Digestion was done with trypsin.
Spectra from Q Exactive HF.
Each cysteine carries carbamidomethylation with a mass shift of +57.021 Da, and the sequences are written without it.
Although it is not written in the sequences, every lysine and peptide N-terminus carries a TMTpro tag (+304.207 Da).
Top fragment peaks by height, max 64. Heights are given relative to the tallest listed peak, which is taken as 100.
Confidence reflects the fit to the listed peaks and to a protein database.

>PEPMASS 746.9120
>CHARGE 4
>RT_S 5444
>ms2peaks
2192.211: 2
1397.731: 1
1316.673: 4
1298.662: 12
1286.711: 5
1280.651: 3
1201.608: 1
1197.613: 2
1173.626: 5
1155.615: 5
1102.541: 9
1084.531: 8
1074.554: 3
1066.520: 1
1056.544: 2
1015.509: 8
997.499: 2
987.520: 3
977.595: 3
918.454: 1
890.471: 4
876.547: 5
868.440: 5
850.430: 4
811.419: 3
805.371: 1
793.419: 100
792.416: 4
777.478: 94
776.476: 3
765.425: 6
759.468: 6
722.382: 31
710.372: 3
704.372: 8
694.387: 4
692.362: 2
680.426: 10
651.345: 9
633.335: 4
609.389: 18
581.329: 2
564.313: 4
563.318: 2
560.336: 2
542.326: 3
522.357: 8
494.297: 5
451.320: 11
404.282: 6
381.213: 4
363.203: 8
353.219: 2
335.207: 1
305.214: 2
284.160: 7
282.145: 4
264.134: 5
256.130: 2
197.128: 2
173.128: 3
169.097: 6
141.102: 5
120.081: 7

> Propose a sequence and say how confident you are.
* VCSAAPPSVLSETGFSLTVPASAK (confidence 99%)

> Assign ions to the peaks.
b5 (793.42); y5 (777.48); b4 (722.38); y3 (609.39); y1 (451.32); y4 (680.43); b3 (651.35); y2 (522.36); b4-H2O (704.37); internal PSV (284.16); immonium F (120.08); a5 (765.43); internal AP (169.10); y5-H2O (759.47); b1 (404.28); internal AP-CO (141.10); internal PPSVL (494.30); b9 (1173.63); y6 (876.55); internal PPS-H2O (264.13); b10 (1286.71); b9-H2O (1155.62); b3-H2O (633.34); a4 (694.39); internal PPS (282.15); b2 (564.31); b6 (890.47); internal PPSV (381.21); b7 (987.52); b8 (1074.55); y7 (977.60); internal PAS (256.13); b8-H2O (1056.54); internal VP (197.13); whole tag (305.21); y19 (2192.21); internal PPSVLS (581.33)

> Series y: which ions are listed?
y1, y2, y3, y4, y5, y6, y7 and y19.